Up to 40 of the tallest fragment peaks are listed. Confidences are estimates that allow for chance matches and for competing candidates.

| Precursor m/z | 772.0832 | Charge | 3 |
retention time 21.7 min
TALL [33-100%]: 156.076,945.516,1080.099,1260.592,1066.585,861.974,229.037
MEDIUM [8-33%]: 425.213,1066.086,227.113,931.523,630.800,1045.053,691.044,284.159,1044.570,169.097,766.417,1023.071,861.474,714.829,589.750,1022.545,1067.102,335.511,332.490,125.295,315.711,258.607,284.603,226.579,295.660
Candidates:
  KKLEGGGERRGAPAAATAPAPTAH [toss-up]
Precursor neutral mass: 2313.228 Da
Identified fragments: 156.076 is y1; 169.097 is int AP; 227.113 is y2; 425.213 is y4; 766.417 is precursor-NH3^3; 861.474 is b18^2; 945.516 is b20^2; 1044.570 is b22^2; 1080.099 is b23^2

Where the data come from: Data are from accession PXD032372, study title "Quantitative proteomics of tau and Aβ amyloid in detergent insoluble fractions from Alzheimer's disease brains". Biological source: Homo sapiens. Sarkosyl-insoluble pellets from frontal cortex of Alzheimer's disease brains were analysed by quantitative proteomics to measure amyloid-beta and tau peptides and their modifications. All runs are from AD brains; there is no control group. The sample: material: frontal cortex; clinical group: Alzheimer's disease. Protein digestion was performed with Lys-N. The measurements used Orbitrap Eclipse as the mass spectrometer and HCD for fragmentation.